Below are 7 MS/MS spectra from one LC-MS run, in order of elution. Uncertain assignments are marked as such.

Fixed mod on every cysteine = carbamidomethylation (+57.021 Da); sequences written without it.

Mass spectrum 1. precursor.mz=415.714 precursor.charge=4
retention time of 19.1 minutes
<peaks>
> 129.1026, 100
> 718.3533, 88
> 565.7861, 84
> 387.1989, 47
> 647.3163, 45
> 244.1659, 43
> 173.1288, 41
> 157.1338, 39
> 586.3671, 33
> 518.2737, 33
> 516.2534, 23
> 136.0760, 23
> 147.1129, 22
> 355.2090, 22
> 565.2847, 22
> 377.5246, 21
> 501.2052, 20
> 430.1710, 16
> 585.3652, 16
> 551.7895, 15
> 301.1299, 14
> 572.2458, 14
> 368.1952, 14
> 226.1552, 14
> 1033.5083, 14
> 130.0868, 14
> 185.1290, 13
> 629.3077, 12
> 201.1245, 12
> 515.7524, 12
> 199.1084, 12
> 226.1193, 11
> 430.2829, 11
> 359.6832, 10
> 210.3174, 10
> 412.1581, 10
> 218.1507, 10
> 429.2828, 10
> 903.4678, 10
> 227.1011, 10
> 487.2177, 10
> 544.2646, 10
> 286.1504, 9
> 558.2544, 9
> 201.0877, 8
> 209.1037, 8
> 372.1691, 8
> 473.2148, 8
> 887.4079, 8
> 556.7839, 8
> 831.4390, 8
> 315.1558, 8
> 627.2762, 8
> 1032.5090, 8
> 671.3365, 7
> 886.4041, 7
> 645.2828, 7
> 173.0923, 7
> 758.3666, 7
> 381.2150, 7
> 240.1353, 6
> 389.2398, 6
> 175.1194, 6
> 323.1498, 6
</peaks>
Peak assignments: none made
Peptide call: not identified

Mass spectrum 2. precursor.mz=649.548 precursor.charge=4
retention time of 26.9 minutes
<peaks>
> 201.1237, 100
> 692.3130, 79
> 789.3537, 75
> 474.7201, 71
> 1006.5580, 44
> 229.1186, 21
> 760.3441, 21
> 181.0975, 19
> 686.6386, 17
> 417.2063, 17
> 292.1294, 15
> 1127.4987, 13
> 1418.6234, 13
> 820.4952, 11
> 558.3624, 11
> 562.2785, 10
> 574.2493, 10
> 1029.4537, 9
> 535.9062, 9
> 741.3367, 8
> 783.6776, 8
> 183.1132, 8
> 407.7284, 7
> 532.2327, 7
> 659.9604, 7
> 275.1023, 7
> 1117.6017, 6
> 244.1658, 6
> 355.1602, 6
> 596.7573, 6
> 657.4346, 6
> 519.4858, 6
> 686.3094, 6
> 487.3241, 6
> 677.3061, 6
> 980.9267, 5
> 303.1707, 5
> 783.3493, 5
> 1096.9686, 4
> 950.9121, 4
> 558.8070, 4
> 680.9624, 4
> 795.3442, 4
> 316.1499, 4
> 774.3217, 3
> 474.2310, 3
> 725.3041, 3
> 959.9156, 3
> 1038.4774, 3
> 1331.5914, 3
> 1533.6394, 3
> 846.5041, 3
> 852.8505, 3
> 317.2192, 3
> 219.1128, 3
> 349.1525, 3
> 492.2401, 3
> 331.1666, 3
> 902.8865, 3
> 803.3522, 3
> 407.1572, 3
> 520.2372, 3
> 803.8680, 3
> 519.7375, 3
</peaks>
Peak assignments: a2 (201.1237), b2 (229.1186), internal SGF (292.1294), b3 (316.1499), y8³⁺ (355.1602), y6²⁺ (417.2063), y7²⁺ (474.7201), b5 (520.2372), y8²⁺ (532.2327), y12³⁺ (535.9062), y4 (562.2785), y13³⁺ (574.2493), y9²⁺ (596.7573), y16³⁺ (659.9604), y5 (677.3061), y17³⁺ (692.3130), y11²⁺ (725.3041), y18³⁺ (741.3367), y19³⁺ (760.3441), y20³⁺ (789.3537), y12²⁺ (803.3522), b17-NH3²⁺ (950.9121), y16-NH3²⁺ (980.9267), y17-NH3²⁺ (1029.4537), b19²⁺ (1096.9686)
Peptide call: DLSGFPGSLN[+0.9840]RQEEDDRDCINR via the M+1 peak [more likely than not]; else DLSGFPGSLNRQEEDDRDCINR via the M+2 peak [less likely]

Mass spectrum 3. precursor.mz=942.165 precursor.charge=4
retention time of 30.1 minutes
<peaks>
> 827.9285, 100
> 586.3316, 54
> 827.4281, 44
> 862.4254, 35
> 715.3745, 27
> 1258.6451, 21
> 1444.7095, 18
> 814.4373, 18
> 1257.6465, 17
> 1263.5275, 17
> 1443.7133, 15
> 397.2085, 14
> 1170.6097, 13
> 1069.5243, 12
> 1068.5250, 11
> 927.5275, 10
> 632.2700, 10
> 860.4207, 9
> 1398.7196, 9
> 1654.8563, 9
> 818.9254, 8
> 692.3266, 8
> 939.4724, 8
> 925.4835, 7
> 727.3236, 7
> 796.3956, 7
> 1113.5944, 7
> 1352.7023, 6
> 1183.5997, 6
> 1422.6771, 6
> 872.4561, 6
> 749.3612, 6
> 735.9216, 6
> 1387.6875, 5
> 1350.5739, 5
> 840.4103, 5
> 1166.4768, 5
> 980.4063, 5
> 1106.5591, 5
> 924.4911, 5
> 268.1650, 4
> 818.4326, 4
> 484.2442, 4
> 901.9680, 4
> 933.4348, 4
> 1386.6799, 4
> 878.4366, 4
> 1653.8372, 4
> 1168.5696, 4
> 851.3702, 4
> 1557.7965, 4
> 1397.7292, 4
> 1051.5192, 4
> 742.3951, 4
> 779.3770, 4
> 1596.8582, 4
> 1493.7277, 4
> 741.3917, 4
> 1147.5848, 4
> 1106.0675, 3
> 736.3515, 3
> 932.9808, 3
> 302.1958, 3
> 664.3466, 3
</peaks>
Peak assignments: y11²⁺ (632.2700), b6 (692.3266), y6 (736.3515), y7 (851.3702), y8 (980.4063), y10 (1166.4768), y11 (1263.5275), y12 (1350.5739)
Peptide call: ADDKVYPGEQYTYVLDANQDQSPGEEDSNCVTR via the M+2 peak [about even]

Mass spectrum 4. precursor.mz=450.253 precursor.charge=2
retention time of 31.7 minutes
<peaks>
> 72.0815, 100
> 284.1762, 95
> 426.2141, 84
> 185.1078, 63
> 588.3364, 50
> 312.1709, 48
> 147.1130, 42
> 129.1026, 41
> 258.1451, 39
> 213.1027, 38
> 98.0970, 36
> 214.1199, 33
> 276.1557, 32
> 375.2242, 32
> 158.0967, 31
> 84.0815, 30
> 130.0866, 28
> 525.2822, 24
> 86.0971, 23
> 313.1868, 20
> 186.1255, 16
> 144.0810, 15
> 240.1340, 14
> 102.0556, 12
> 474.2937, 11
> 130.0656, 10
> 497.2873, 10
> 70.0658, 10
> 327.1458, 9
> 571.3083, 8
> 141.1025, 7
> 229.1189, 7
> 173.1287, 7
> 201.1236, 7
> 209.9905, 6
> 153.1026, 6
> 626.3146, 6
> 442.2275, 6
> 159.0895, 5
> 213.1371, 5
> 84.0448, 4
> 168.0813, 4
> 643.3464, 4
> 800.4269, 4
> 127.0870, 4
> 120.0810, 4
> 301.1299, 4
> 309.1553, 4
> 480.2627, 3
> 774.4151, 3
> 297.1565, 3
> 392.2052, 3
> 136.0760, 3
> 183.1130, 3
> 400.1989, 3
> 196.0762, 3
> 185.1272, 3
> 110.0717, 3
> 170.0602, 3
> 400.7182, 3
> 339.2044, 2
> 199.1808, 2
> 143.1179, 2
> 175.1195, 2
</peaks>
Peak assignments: imm(V) (72.0815), imm(E-H2O) (84.0448), imm(K-NH3) (84.0815), a1 (98.0970), imm(E) (102.0556), y1-H2O (129.1026), y1-NH3 (130.0866), y1 (147.1130), imm(W) (159.0895), internal NV-CO (186.1255), internal VE-CO (201.1236), internal NV (214.1199), internal VE (229.1189), y2-H2O (258.1451), y2 (276.1557), a2 (284.1762), internal WN (301.1299), b2 (312.1709), internal NVV (313.1868), y3 (375.2242), internal WNV (400.1989), b3 (426.2141), internal NVVE (442.2275), y4 (474.2937), a4 (497.2873), b4 (525.2822), y5-NH3 (571.3083), y5 (588.3364), y6 (774.4151)
Peptide call: [+26.0157]-VWNVVEK [highly likely]
Modified residues: an acetaldehyde adduct on the N-terminus; Calculated mass: 898.4913 Da; Explained intensity: 73%; Cleavages seen: 6 of 6

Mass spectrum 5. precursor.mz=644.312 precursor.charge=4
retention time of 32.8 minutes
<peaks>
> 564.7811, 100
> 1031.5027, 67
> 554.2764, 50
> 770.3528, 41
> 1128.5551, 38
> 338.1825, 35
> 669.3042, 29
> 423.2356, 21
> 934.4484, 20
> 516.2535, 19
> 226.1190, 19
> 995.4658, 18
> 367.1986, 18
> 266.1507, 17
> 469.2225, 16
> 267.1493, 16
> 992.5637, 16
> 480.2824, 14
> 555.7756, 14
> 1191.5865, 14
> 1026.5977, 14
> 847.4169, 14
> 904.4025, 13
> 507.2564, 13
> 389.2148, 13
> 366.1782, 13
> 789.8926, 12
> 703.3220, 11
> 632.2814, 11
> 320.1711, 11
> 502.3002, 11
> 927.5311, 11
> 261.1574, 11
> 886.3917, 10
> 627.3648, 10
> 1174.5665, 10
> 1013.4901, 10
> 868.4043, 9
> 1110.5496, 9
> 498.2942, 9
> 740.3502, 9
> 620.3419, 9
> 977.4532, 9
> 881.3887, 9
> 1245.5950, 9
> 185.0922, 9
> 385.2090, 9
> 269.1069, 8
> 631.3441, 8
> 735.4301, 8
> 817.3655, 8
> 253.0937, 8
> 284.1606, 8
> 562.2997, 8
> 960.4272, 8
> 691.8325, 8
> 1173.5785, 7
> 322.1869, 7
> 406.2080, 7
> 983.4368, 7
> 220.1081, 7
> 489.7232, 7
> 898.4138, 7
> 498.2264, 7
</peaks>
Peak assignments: b3-H2O (320.1711), y2 (322.1869), b3 (338.1825), internal LDH (366.1782), y3-NH3 (406.2080), y3 (423.2356), b4 (469.2225), y8-NH3²⁺ (489.7232), y4 (554.2764), b5 (632.2814), y5 (669.3042), b12²⁺ (691.8325), b6 (703.3220), b13²⁺ (740.3502), y6 (770.3528), b14²⁺ (789.8926), b7 (817.3655), y7-NH3 (881.3887), b8-H2O (886.3917), y7 (898.4138), b8 (904.4025), y8-H2O (977.4532), y8 (995.4658), y10-H2O (1173.5785), y10-NH3 (1174.5665), y10 (1191.5865), b11 (1245.5950)
Peptide call: SLHMYANSLLDHPVPQTDMTFR via the M+1 peak [almost certain]
Modified residues: none; Chemical formula: C113H173N31O34S2; Calculated mass: 2572.2203 Da; Explained intensity: 40%; Cleavages seen: 16 of 21

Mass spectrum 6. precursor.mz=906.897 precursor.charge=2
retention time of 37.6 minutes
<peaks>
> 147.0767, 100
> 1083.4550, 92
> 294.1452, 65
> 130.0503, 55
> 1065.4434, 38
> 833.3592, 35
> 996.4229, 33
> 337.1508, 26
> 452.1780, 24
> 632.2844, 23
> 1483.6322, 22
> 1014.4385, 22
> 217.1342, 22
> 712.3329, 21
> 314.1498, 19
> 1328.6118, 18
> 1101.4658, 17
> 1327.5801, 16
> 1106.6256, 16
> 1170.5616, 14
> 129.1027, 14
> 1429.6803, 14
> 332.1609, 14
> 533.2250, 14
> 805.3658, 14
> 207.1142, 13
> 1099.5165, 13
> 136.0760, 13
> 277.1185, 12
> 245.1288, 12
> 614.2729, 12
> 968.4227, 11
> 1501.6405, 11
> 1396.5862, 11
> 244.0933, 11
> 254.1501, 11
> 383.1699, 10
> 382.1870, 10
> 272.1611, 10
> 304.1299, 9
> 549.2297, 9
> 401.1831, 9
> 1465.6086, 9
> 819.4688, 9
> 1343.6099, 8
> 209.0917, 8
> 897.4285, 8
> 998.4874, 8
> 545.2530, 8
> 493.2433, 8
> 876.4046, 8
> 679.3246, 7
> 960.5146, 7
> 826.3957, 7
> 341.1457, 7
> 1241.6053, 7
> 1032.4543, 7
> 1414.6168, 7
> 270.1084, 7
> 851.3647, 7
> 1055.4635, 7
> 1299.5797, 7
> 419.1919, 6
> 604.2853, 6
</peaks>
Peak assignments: y1-NH3 (130.0503), imm(Y) (136.0760), y1 (147.0767), b2-H2O (209.0917), internal PF-CO (217.1342), internal QD (244.0933), internal PF (245.1288), y2-NH3 (277.1185), y2 (294.1452), internal SPF-H2O (314.1498), internal SPF (332.1609), b3-H2O (337.1508), internal PQD (341.1457), internal PFH (382.1870), internal SPFS (419.1919), b4-H2O (452.1780), internal PFHY (545.2530), b5-H2O (549.2297), internal PFHYS (632.2844), y6 (712.3329), b7-H2O (833.3592), b7 (851.3647), b8-H2O (996.4229), b8 (1014.4385), b9-H2O (1083.4550), b9 (1101.4658), b11-H2O (1327.5801), y11 (1343.6099), b12-H2O (1414.6168), b13-H2O (1501.6405)
Peptide call: EPQDPFHYSPFSSFQ [highly likely]
Modified residues: none; Chemical formula: C85H109N19O26; Calculated mass: 1811.7791 Da; Explained intensity: 65%; Cleavages seen: 6 of 14; Cleavage: one end was not made by the enzyme

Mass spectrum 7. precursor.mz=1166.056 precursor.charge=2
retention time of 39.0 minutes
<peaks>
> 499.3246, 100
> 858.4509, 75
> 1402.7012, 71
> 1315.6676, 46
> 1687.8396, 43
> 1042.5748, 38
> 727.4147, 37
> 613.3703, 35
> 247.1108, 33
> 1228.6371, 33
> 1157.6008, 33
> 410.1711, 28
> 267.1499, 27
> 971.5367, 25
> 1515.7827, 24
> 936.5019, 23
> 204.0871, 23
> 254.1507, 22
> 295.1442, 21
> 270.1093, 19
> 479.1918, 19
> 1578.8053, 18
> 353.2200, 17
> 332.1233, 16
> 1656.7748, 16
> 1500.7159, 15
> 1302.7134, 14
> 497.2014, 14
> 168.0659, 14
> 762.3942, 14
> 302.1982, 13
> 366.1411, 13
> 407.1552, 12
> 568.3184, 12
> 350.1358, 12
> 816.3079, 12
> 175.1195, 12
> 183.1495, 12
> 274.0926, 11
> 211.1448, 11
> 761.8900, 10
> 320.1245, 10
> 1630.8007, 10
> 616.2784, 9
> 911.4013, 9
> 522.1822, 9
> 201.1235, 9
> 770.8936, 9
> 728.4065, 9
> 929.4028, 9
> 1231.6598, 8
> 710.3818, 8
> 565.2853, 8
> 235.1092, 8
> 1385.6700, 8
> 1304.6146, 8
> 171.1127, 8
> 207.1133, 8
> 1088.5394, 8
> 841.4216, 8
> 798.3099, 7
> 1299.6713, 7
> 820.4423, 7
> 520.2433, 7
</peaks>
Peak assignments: internal LS (201.1235), internal SF-CO (207.1133), internal SF (235.1092), internal PK[+27.9949] (254.1507), a2 (267.1499), b2 (295.1442), internal FGD (320.1245), internal FDS-H2O (332.1233), internal FDS (350.1358), internal PK[+27.9949]V (353.2200), internal DSFG (407.1552), b3 (410.1711), b4-H2O (479.1918), b4 (497.2014), y4 (499.3246), y5 (613.3703), y6-NH3 (710.3818), y6 (727.4147), b7-H2O (798.3099), y7-NH3 (841.4216), y7 (858.4509), b8-H2O (911.4013), b8 (929.4028), y8 (971.5367), y9 (1042.5748), y10 (1157.6008), y11 (1228.6371), y12 (1315.6676), y13-NH3 (1385.6700), y13 (1402.7012), y14 (1515.7827), y15 (1630.8007), y16 (1687.8396)
Peptide call: FFDSFGDLSSADAIMNNPK[+27.9949]VK [highly likely]
Modified residues: formylation on K19; Chemical formula: C104H155N25O34S; Calculated mass: 2330.0889 Da; Explained intensity: 68%; Cleavages seen: 16 of 20

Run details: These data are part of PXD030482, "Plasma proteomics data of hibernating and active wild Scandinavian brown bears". The sample was taken from Ursus arctos arctos. Protease for the digest: trypsin. Instrument and fragmentation method: Q Exactive HF, HCD.